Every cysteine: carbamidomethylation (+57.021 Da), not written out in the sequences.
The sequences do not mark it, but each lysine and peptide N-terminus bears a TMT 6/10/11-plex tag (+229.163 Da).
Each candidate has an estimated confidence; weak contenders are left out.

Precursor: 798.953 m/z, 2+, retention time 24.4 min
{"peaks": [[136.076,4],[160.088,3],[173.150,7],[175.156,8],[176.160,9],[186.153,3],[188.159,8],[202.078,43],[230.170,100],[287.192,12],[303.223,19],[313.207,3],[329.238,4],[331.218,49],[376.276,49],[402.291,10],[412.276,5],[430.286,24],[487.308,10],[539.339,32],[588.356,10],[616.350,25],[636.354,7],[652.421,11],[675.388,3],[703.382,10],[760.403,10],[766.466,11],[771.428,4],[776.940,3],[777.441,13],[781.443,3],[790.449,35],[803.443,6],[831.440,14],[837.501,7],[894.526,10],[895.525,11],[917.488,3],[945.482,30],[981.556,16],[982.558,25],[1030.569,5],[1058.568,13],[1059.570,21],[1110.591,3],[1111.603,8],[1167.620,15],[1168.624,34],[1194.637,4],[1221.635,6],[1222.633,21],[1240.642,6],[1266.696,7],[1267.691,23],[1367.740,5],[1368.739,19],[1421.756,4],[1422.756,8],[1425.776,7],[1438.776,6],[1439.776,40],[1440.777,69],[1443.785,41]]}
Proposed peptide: TVGESGANLYK
Match probability: 50%
Alternative assignments: TVGESGANIYK - 50%
The I/L forms fit the peaks equally well.
Peak annotations (top candidate): 230.17 intact tag; 331.22 b1; 376.28 y1; 539.34 y2; 945.48 b8; 616.35 b4; 430.29 b2; 303.22 a1; 981.56 y7; 1167.62 y9; 831.44 b7; 1058.57 b9; 766.47 y4; 895.53 y6 isotope; 652.42 y3; 703.38 b5; 487.31 b3; 760.40 b6; 894.53 y6; 402.29 a2; 588.36 a4; 1266.70 y10; 837.50 y5; 1221.64 b10; 803.44 a7; 412.28 b2-H2O; 1030.57 a9; 136.08 imm. Y; 917.49 a8; 1110.59 y8; 675.39 a5

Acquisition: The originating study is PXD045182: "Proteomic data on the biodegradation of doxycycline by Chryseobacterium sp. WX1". Taxon: Chryseobacterium sp. P567. Recorded for this sample: strain: WX1; material: cells; time: 24 h; medium: doxycycline degradation medium. Digestion protease: trypsin. MS2 spectra: HCD, acquired on Orbitrap Exploris 480.